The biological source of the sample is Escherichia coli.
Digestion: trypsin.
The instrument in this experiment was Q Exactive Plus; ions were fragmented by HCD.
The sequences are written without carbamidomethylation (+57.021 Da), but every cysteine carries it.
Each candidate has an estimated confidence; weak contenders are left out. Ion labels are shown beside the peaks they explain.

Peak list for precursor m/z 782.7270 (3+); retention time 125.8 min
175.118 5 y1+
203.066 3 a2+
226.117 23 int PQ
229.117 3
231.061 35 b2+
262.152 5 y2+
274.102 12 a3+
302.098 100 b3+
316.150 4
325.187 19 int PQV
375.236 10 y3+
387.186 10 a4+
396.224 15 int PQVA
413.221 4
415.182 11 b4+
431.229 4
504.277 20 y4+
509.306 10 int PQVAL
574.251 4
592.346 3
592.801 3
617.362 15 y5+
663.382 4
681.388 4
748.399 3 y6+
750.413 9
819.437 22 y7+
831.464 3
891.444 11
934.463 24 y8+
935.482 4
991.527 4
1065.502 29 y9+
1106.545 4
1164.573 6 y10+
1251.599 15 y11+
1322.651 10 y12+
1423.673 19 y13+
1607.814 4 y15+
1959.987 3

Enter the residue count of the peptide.
Peptide length = 22 residues.

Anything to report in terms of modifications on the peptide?
No.

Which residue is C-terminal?
Residue: arginine (R).

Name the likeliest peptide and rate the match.
DDAIPQVALTASVMDAMLELSR
Reliability: 99%
Lower-ranked matches: none found

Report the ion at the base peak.
m/z 302.098 is due to b3+, that is, the first 3 residues (DDA), charge 1+.

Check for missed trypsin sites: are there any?
No.

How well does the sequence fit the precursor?
The mass error is -0.6 ppm, as the calculated m/z is 782.7275.